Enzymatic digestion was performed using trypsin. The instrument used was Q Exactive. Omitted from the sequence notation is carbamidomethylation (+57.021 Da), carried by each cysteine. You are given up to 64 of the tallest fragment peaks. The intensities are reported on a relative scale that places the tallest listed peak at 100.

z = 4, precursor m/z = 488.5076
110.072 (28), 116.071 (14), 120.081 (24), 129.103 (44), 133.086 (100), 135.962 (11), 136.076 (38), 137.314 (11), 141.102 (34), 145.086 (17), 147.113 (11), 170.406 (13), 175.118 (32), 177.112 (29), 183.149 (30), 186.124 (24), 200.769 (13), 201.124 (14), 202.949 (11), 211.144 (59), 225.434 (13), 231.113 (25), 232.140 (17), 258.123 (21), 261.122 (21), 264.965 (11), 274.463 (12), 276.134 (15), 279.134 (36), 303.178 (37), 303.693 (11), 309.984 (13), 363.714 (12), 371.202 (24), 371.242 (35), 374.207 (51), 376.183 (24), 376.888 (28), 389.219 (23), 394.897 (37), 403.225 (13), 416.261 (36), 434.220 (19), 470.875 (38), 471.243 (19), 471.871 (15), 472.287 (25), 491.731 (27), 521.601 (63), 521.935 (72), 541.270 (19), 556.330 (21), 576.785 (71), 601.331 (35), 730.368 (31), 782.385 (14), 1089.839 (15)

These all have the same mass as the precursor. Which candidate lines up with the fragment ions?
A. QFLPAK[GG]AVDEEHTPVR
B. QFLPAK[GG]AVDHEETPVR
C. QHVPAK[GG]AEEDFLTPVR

Result: B, QFLPAK[GG]AVDHEETPVR. The number of matched b and y ions is 11 for A, 13 for B and 4 for C.

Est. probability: 0.99
Ion assignments:
y(13)^3 isotope 521.94
y(10)^2 576.79
y(13)^3 521.60
y(5) 601.33
y(3) 371.24
y(1) 175.12
y(6) 730.37
imm. H 110.07
y(8)^2 491.73
y(4) 472.29
y(3)^2 186.12
imm. F 120.08
b(3) 389.22
b(2)-H2O 258.12
y(7)^2 434.22
y(9)^2 541.27
b(2) 276.13